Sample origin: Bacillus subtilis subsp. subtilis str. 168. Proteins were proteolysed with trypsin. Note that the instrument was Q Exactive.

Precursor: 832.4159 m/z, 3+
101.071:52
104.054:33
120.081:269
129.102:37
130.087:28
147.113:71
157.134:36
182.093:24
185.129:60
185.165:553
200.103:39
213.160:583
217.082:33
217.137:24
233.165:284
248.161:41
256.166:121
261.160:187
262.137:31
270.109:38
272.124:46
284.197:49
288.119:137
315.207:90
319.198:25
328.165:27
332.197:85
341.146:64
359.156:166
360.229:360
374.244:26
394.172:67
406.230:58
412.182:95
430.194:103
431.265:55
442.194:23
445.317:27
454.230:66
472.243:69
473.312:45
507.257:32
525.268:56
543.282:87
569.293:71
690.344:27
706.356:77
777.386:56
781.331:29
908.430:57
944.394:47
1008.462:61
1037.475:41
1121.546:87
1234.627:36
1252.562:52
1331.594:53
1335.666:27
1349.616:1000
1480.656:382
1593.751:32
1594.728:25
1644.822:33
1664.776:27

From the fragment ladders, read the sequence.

The precursor has m/z 832.4159 and charge 3+, which gives a neutral mass of 2494.226 Da.

y series, C-terminal end first, starting from the mass of water plus a proton (19.018):
y1 147.113: +128.095 = K
y2 248.161: +101.048 = T
y3 319.198: +71.037 = A
y4 406.230: +87.032 = S
y5 569.293: +163.063 = Y
y6 706.356: +137.063 = H
y7 777.386: +71.030 = A
y8 908.430: +131.044 = M
y9 1037.475: +129.045 = E
y11 1252.562: +215.087 = a gap that could be N + T, or Q + S
y12 1349.616: +97.054 = P
y13 1480.656: +131.040 = M
y14 1593.751: +113.095 = L/I
y15 1664.776: +71.025 = A
Subtract the last y ion from the whole peptide (MH+): 830.46 = an unassigned stretch

b ions read from the N-terminal end; the starting point is a proton (1.007):
b2 213.160: +212.153 = a gap that could be L/I + V
b3 360.229: +147.069 = F
b4 473.312: +113.083 = L/I

From b 473.312, y 1664.776 and the neutral mass: 358.15 = an unassigned stretch

Reading, N- to C-terminus: {212.153}FL{358.15}ALMP{215.087}EMAHYSATK (unresolved stretches are given as masses). I and L are not distinguished.

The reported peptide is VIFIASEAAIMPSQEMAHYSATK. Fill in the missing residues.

VI accounts for the 212.153 gap (calc. 212.152).
ASEA accounts for the 358.15 gap (calc. 358.149).
SQ accounts for the 215.087 gap (calc. 215.091).
Whole peptide: calculated 2494.224 Da, measured 2494.226.

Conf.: high, 99%
Peaks accounted for: [(101.071, "imm Q"), (104.054, "imm M"), (120.081, "imm F"), (129.102, "y(1)-H2O+"), (130.087, "y(1)-NH3+"), (147.113, "y(1)+"), (157.134, "int(IA-CO)"), (185.129, "int(IA)"), (185.165, "a(2)+"), (213.160, "b(2)+"), (217.082, "int(SE)"), (233.165, "int(IF-CO)"), (248.161, "y(2)+"), (256.166, "int(AAI)"), (261.160, "int(IF)"), (270.109, "int(ASE-H2O)"), (272.124, "int(EAA)"), (288.119, "int(ASE)"), (319.198, "y(3)+"), (332.197, "int(FIA)"), (359.156, "int(ASEA)"), (360.229, "b(3)+"), (374.244, "int(IFI)"), (406.230, "y(4)+"), (442.194, "int(PSQE)"), (445.317, "a(4)+"), (473.312, "b(4)+"), (569.293, "y(5)+"), (706.356, "y(6)+"), (777.386, "y(7)+"), (908.430, "y(8)+"), (1037.475, "y(9)+"), (1252.562, "y(11)+"), (1331.594, "y(12)-H2O+"), (1349.616, "y(12)+"), (1480.656, "y(13)+"), (1593.751, "y(14)+"), (1664.776, "y(15)+")]